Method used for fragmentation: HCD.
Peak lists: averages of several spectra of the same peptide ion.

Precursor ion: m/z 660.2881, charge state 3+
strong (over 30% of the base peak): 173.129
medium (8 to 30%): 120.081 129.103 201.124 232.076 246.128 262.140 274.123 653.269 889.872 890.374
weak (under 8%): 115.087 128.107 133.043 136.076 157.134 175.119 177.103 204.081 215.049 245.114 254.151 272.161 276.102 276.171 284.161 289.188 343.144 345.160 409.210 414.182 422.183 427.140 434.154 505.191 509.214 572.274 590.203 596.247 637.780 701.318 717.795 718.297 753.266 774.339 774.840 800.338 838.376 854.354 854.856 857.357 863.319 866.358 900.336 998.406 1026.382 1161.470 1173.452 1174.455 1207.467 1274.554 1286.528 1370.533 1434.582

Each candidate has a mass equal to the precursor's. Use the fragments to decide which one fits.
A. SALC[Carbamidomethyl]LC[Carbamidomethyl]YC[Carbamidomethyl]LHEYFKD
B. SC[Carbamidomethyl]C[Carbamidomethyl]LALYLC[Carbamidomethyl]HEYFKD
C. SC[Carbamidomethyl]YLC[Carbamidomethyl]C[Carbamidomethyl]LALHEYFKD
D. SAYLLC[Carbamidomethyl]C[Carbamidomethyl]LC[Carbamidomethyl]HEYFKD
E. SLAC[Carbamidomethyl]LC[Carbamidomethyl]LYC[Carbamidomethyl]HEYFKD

Candidate E: SLAC[Carbamidomethyl]LC[Carbamidomethyl]LYC[Carbamidomethyl]HEYFKD. Ion matches (b and y): 12 for A, 8 for B, 5 for C, 6 for D and 16 for E.

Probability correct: 99%
Explained peaks: a2 at 173.129, b2 at 201.124, internal-AC[Carbamidomethyl] at 232.076, imm. F at 120.081, internal-C[Carbamidomethyl]L-CO at 246.128, y2 at 262.140, internal-C[Carbamidomethyl]L at 274.123, y13 2+ isotope at 890.374, y13 2+ at 889.872, y10 2+ isotope at 718.297, imm. C(cam) at 133.043, y8 at 1161.470, y11 2+ isotope at 774.840, y7 at 998.406, y10 2+ at 717.795, b3-H2O at 254.151, internal-FK at 276.171, y12 2+ isotope at 854.856, y3 at 409.210, internal-LAC[Carbamidomethyl] at 345.160, y11 2+ at 774.339, b3 at 272.161, imm. Y at 136.076, y12 2+ at 854.354, internal-C[Carbamidomethyl]LC[Carbamidomethyl] at 434.154, y6 at 838.376, y9 at 1274.554, internal-YC[Carbamidomethyl]HE at 590.203, y4 at 572.274, internal-AC[Carbamidomethyl]-CO at 204.081, y10 at 1434.582, y5 at 701.318, b4-H2O at 414.182, internal-AC[Carbamidomethyl]LC[Carbamidomethyl] at 505.191, y2-NH3 at 245.114, internal-C[Carbamidomethyl]HE at 427.140, y9 2+ at 637.780